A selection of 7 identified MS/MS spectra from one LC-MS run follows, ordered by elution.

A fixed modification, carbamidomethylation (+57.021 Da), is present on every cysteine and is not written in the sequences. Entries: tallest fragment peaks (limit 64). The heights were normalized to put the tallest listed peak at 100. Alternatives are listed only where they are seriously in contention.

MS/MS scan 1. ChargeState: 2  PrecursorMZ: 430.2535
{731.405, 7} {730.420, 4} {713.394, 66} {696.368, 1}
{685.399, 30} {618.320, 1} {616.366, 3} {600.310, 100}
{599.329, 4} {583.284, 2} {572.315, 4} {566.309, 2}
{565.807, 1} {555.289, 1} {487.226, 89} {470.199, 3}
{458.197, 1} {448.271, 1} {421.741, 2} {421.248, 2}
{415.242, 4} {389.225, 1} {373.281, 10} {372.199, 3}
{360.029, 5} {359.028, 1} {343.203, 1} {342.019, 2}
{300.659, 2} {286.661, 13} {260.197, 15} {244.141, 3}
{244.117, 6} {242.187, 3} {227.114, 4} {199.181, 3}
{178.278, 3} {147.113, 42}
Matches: {"SRQDLLK": 0.98}
Ion assignments: [(600.31, "b5"), (487.23, "b4"), (713.39, "b6"), (147.11, "y1"), (685.40, "a6"), (260.20, "y2"), (373.28, "y3"), (244.12, "b4++"), (227.11, "b2-NH3"), (572.32, "a5"), (244.14, "b2"), (470.20, "b4-NH3"), (616.37, "y5"), (242.19, "y2-H2O"), (372.20, "b3"), (583.28, "b5-NH3"), (421.74, "precursor-NH3++"), (300.66, "b5++"), (421.25, "precursor-H2O++"), (696.37, "b6-NH3")]

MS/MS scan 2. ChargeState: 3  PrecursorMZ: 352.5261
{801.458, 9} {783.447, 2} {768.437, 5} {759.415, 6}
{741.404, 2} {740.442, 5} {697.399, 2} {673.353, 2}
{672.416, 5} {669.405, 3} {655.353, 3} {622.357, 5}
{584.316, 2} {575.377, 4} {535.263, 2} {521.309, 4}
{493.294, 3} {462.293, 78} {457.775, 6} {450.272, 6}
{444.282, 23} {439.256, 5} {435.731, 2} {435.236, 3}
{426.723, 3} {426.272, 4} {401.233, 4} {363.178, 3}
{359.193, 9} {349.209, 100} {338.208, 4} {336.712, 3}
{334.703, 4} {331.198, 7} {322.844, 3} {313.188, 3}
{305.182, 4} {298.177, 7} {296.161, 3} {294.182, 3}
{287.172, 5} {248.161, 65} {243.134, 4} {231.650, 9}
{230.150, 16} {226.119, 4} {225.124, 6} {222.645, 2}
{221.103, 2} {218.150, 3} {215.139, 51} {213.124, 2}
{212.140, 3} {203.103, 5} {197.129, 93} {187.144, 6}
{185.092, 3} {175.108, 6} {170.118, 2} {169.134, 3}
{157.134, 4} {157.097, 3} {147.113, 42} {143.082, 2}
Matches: {"APQHTAVGFK": 0.90}
Ion assignments: [(147.11, "y1"), (759.42, "y7"), (450.27, "y4"), (622.36, "y6"), (521.31, "y5"), (435.24, "y8-H2O++"), (294.18, "y2"), (435.73, "y8-NH3++"), (535.26, "b5"), (741.40, "y7-H2O")]

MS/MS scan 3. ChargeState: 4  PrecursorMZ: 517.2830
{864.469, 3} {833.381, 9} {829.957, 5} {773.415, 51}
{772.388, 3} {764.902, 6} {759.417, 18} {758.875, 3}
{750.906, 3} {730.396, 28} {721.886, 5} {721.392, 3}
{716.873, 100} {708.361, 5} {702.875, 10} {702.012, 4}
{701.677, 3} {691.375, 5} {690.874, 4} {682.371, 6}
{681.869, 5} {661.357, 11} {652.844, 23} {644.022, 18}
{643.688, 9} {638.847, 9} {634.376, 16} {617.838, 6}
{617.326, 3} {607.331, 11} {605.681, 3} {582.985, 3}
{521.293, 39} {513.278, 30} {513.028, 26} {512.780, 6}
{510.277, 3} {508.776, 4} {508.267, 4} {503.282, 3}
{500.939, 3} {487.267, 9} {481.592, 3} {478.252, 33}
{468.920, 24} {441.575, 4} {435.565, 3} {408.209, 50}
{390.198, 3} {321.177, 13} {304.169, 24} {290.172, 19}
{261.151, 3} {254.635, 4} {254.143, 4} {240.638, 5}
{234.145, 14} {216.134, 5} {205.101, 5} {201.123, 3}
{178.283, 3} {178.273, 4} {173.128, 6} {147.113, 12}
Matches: {"HDRVVPQSRASAQIISSSK": 0.99}
Ion assignments: [(716.87, "b13++"), (773.42, "b14++"), (408.21, "y4"), (521.29, "y5"), (478.25, "b13+++"), (513.28, "precursor-NH3++++ iso1"), (730.40, "y14++"), (513.03, "precursor-NH3++++"), (304.17, "b5++"), (652.84, "b12++"), (644.02, "y18+++ iso1"), (634.38, "y6"), (234.15, "y2"), (321.18, "y3"), (147.11, "y1"), (607.33, "b5"), (643.69, "y18+++"), (487.27, "y14+++"), (617.84, "y12++"), (764.90, "b14-NH3++"), (512.78, "precursor-H2O++++"), (173.13, "int. IS-CO"), (682.37, "y13++ iso1"), (721.89, "y14-NH3++"), (205.10, "b3++"), (829.96, "b15++"), (708.36, "b13-NH3++"), (216.13, "y2-H2O"), (681.87, "y13++"), (508.27, "b4"), (254.64, "b4++"), (503.28, "y5-H2O"), (864.47, "b16-H2O++"), (390.20, "y4-H2O"), (435.57, "b12+++"), (261.15, "y5++"), (201.12, "int. IS"), (721.39, "y14-H2O++"), (617.33, "b11++")]

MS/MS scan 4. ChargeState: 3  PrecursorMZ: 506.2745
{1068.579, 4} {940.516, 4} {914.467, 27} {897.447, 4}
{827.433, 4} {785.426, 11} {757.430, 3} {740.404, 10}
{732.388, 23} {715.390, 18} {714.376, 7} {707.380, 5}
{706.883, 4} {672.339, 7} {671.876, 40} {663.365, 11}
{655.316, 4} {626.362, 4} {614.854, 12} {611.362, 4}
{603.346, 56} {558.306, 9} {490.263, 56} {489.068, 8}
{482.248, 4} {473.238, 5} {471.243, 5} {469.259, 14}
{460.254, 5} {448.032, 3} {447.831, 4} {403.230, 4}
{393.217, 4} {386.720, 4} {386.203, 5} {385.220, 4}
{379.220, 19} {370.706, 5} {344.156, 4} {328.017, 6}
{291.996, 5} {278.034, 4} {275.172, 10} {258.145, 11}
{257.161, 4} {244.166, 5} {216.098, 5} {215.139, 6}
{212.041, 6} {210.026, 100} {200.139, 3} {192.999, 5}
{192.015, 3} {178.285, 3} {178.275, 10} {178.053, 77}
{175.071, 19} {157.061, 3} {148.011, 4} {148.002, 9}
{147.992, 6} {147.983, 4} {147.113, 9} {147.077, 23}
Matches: {"SSNLRNLEISQQK": 0.99}
Ion assignments: [(490.26, "y4"), (603.35, "y5"), (671.88, "y11++"), (914.47, "b8"), (147.08, "a2"), (732.39, "y6"), (175.07, "b2"), (715.39, "y12++"), (614.85, "y10++"), (258.15, "y2-NH3"), (785.43, "b7"), (663.37, "y11-NH3++"), (275.17, "y2"), (147.11, "y1"), (672.34, "b6"), (714.38, "y6-H2O"), (216.10, "int. SQ"), (386.20, "y3-NH3"), (473.24, "y4-NH3"), (707.38, "y12-NH3++ iso1"), (344.16, "int. SQQ"), (257.16, "y2-H2O"), (706.88, "y12-NH3++"), (403.23, "y3"), (655.32, "b6-NH3"), (897.45, "b8-NH3"), (385.22, "y3-H2O"), (393.22, "b7++"), (757.43, "a7"), (157.06, "b2-H2O")]

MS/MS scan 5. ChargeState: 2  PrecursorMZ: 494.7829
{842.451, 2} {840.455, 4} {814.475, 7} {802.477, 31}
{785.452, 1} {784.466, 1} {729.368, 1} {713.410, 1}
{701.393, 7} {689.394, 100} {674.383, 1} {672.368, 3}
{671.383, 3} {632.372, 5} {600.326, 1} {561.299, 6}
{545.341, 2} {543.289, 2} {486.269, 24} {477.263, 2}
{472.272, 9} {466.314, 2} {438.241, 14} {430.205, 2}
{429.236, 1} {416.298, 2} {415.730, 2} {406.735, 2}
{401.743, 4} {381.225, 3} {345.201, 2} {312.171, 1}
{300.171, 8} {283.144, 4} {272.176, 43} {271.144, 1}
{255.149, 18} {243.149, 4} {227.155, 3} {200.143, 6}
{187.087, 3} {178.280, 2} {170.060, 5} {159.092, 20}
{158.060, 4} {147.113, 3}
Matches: {"WLGSERIK": 0.99}
Ion assignments: [(689.39, "y6"), (272.18, "a2"), (802.48, "y7"), (486.27, "precursor-NH3++"), (159.09, "imm W"), (300.17, "b2"), (632.37, "y5"), (401.74, "y7++"), (672.37, "y6-NH3"), (147.11, "y1"), (671.38, "y6-H2O"), (416.30, "y3"), (430.21, "int. GSER"), (842.45, "b7"), (345.20, "y6++"), (545.34, "y4"), (729.37, "b6"), (785.45, "y7-NH3"), (784.47, "y7-H2O")]

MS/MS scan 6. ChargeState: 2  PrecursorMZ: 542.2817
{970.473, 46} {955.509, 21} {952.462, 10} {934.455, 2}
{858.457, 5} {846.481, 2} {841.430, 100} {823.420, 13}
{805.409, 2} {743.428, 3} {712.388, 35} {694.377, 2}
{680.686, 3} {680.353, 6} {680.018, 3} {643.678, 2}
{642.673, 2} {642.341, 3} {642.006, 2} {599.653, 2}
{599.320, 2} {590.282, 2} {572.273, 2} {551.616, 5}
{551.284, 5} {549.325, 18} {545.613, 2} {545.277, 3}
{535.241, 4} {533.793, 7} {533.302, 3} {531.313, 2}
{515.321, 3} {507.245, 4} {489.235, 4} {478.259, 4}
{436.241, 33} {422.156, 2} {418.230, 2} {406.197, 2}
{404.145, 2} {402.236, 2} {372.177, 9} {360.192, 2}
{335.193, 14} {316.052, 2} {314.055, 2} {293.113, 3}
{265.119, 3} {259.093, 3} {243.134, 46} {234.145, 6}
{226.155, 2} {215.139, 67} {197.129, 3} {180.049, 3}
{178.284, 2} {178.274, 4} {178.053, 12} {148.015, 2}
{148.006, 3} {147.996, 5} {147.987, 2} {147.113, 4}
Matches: {"LEEYITTSK": 0.99}
Ion assignments: [(841.43, "y7"), (215.14, "a2"), (970.47, "y8"), (243.13, "b2"), (712.39, "y6"), (436.24, "y4"), (549.33, "y5"), (335.19, "y3"), (823.42, "y7-H2O"), (952.46, "y8-H2O"), (372.18, "b3"), (234.15, "y2"), (147.11, "y1"), (535.24, "b4"), (507.25, "a4"), (259.09, "int. EE"), (293.11, "int. EY"), (265.12, "int. EY-CO"), (418.23, "y4-H2O"), (406.20, "int. EYI"), (404.15, "int. EEY-H2O"), (422.16, "int. EEY"), (694.38, "y6-H2O"), (531.31, "y5-H2O")]
Probable co-eluting peptide: KPDIDITGPK/2 at m/z 542.31, with b2 226.16, y4 402.24, y5 515.32, y7 743.43, y8 858.46, y9 955.51

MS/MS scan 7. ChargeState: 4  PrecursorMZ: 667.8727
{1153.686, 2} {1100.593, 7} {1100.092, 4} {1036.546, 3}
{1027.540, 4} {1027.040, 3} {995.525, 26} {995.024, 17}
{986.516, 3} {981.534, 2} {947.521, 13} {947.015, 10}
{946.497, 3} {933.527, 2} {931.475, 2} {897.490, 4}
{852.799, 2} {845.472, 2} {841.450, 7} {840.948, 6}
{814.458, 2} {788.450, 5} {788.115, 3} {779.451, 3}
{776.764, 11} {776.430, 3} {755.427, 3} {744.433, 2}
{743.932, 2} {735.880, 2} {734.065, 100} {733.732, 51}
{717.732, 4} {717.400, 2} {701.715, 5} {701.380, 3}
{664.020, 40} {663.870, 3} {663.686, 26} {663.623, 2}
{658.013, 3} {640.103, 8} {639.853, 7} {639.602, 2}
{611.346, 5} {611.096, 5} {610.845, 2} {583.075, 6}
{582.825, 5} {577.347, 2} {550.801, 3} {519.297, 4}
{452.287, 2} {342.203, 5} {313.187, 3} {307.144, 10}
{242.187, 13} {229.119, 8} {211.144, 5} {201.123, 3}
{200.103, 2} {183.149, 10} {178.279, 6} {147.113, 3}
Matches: {"IDLKPLPPMTNRFREILDLVCK": 0.90}
Ion assignments: [(734.07, "y18+++ iso1"), (733.73, "y18+++"), (664.02, "y16+++ iso1"), (995.53, "y16++ iso1"), (663.69, "y16+++"), (995.02, "y16++"), (307.14, "y2"), (229.12, "b2"), (1100.59, "y18++ iso1"), (701.72, "y17+++ iso1"), (788.45, "b20+++ iso1"), (342.20, "b3"), (519.30, "y4"), (717.73, "b18+++ iso1"), (1100.09, "y18++"), (776.43, "y19+++"), (946.50, "y15++"), (147.11, "y1"), (201.12, "a2"), (663.87, "precursor-NH3++++ iso1"), (986.52, "y16-NH3++"), (701.38, "y17+++"), (788.12, "b20+++"), (639.60, "y21++++"), (610.85, "b11++"), (452.29, "b4-H2O"), (663.62, "precursor-NH3++++"), (717.40, "b18+++")]

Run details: Species listed for the study: Homo sapiens and Mus musculus. The sample: genotype: JMJD5 wild type. The sample was digested using trypsin. For these measurements the instrument was Orbitrap Fusion Lumos and fragmentation was done by HCD.